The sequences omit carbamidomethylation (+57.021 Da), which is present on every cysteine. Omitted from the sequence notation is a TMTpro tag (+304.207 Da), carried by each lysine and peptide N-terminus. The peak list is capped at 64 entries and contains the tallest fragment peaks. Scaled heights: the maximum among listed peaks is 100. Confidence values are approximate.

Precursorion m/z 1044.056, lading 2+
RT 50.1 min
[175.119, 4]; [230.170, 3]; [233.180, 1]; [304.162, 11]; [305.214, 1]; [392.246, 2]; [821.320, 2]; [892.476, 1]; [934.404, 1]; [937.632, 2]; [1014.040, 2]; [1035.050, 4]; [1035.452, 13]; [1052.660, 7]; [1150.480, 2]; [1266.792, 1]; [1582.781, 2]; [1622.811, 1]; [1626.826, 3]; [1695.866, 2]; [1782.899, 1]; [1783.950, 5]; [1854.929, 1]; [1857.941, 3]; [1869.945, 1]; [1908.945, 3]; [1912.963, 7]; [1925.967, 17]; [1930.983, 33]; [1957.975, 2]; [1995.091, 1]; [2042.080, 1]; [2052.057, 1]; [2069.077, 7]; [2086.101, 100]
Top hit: SIKDTICNQDER
Estimated probability: 0.99
Alternative assignments: none
Modified residues: only the fixed ones; Share of listed intensity explained: 24%; Backbone bonds with an ion: 8 of 11; Taxon: Rattus norvegicus; Neutral mass: 2086.097 Da; Stretches of unproven order: C7-D10
Annotated peaks: 175.119 is y1 | 304.162 is y2 | 305.214 is whole tag | 392.246 is b1 | 821.320 is y6 | 892.476 is b10++ | 934.404 is y7 | 937.632 is b3 | 1035.050 is parent-H2O++ | 1035.452 is y8 | 1052.660 is b4 | 1150.480 is y9 | 1266.792 is b6 | 1582.781 is y10 | 1695.866 is y11 | 1783.950 is b10

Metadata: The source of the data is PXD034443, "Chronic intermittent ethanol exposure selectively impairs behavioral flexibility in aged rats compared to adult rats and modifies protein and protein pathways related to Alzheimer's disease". The sample analysed here came from Rattus norvegicus. Conditions of this sample: material: hippocampus; time: young adult (8 weeks old at start); tmt mix: ethanol gavage and water gavage rats; fraction: 3. Proteins were proteolysed with trypsin. The data come from Q Exactive HF.